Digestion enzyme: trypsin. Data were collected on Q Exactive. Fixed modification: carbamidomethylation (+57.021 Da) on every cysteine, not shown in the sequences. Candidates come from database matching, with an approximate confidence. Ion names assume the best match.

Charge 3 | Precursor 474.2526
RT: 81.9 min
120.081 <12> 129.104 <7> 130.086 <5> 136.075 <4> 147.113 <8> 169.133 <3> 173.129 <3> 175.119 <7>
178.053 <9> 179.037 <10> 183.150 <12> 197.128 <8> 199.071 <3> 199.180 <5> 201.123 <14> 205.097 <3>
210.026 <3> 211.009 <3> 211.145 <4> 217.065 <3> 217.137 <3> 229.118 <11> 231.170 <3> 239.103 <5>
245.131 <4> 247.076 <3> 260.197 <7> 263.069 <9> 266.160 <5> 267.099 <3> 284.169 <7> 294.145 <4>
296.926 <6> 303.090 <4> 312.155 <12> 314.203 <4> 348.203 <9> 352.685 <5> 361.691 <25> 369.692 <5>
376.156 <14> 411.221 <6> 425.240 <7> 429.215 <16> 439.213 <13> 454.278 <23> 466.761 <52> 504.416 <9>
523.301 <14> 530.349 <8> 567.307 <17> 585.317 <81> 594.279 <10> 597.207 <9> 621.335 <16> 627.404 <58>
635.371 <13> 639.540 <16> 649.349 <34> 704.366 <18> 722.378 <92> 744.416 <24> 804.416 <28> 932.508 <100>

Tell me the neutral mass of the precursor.
Computed: 1419.736 Da. Method: (m/z − 1.00728) × 3.

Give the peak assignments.
147.113 [y1] | 284.169 [y2] | 454.278 [y4] | 585.317 [y5] | 722.378 [y6] | 361.691 [y6++] | 932.508 [y8] | 466.761 [y8++] | 523.301 [y9++] | 425.240 [y11+++] | 263.069 [b2] | 376.156 [b3] | 129.104 [y1-H2O] | 130.086 [y1-NH3] | 266.160 [y2-H2O] | 199.071 [b2-CH4SO] | 312.155 [b3-CH4SO] | 183.150 [internal-LP-CO] | 201.123 [internal-DL-CO] | 211.145 [internal-LP] | 229.118 [internal-DL] | 348.203 [internal-PLH] | 439.213 [internal-LHMG] | 649.349 [internal-PLHMGL]

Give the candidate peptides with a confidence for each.
M[+15.9949]DLLPLHMGLHK [0.99]